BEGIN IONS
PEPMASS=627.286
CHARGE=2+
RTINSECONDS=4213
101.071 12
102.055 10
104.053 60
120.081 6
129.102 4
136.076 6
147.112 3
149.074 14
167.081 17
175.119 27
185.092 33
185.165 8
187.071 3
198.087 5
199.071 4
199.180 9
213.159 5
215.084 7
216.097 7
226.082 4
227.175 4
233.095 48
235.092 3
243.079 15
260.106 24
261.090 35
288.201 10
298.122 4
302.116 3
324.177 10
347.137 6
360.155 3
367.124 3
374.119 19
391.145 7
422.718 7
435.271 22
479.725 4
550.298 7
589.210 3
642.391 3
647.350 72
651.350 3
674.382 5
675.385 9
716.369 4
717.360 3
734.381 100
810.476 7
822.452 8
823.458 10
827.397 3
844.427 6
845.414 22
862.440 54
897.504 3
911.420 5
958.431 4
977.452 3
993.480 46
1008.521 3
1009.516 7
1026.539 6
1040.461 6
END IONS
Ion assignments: 734.38 -> y6+, 647.35 -> y5+, 104.05 -> immonium M, 862.44 -> y7+, 233.10 -> a2+, 993.48 -> y8+, 261.09 -> b2+, 185.09 -> internal-SP, 175.12 -> y1+, 260.11 -> internal-MQ, 845.41 -> y7-NH3+, 435.27 -> y3+, 374.12 -> b3-H2O+, 167.08 -> internal-SP-H2O, 243.08 -> b2-H2O+, 101.07 -> immonium Q, 324.18 -> y5++, 102.06 -> a1+, 288.20 -> y2+, 391.15 -> internal-MMQ, 422.72 -> y7-H2O++, 216.10 -> internal-QS, 550.30 -> y4+, 120.08 -> immonium F, 347.14 -> internal-MQS, 844.43 -> y7-H2O+, 198.09 -> internal-QS-H2O, 716.37 -> y6-H2O+, 589.21 -> b5-H2O+, 360.16 -> internal-PDF, 717.36 -> y6-NH3+
Putative IDs: {"EMMQSPDFIR": "secure"}
Calculated monoisotopic mass: 1252.5580 Da
Explained intensity: 80%
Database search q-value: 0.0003
Precursor neutral mass: 1252.557 Da
Order not shown by the fragments: E1-M2

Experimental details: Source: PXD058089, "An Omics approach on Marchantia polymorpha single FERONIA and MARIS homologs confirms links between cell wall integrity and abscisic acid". Sample from Marchantia polymorpha. Sample details: run type: fraction series; material: thallus with rhizoids; pooled conditions: Tak-1, Tak-2, Mpfer-1, Mpmri-1; extract: strong cation exchange fractionation; fraction: SCX fraction 6. Proteins were subjected to digestion with trypsin. Which instrument and fragmentation? Q Exactive Plus and HCD.